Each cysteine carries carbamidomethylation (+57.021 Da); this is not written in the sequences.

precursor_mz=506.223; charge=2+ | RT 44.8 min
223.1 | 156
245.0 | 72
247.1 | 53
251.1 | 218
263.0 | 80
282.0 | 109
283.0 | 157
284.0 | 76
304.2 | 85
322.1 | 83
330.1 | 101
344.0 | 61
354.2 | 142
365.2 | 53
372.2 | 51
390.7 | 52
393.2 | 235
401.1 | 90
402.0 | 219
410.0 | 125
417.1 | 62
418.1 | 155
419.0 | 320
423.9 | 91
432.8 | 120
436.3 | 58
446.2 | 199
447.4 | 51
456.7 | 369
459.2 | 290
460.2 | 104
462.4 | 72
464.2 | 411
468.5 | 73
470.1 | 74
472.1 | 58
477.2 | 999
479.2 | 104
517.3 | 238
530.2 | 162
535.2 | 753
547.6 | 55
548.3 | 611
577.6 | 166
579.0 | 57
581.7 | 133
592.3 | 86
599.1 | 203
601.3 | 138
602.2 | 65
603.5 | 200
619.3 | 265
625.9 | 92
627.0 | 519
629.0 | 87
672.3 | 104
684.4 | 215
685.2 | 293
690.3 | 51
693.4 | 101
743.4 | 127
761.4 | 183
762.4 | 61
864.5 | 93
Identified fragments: 477.2 -> y5, 548.3 -> y6, 619.3 -> y7, 690.3 -> y8, 761.4 -> y9, 251.1 -> b2, 322.1 -> b3, 393.2 -> b4, 464.2 -> b5, 535.2 -> b6, 592.3 -> b7, 864.5 -> b10, 459.2 -> y5-H2O, 530.2 -> y6-H2O, 601.3 -> y7-H2O, 672.3 -> y8-H2O, 743.4 -> y9-H2O, 304.2 -> b3-H2O, 446.2 -> b5-H2O, 517.3 -> b6-H2O, 223.1 -> a2, 365.2 -> a4, 447.4 -> b5-H2O iso1, 762.4 -> y9 iso1
Candidate: YSAAAAGGNTE
Chance of being right: 99%
Alternatives: nothing close
Theoretical neutral mass: 1010.4305 Da; Matched intensity: 52%; Backbone bonds with an ion: 7 of 10; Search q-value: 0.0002; Protein: Checkpoint signal transducer rad24 (rad24, P42656); Protein's organism: Schizosaccharomyces pombe

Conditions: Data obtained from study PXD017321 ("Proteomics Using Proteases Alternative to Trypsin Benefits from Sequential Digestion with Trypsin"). The specimen is from Schizosaccharomyces pombe OY26. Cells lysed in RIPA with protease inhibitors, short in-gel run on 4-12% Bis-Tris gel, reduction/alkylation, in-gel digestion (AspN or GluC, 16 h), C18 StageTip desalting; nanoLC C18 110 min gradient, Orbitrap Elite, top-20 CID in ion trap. Experimental condition: strain: oy26; material: whole cell lysate; extract: in-gel digest with GluC. enzyme=Glu-C. Which instrument and fragmentation? LTQ Orbitrap Elite and CID. Fragments were measured at unit resolution, so match them within 0.5 m/z.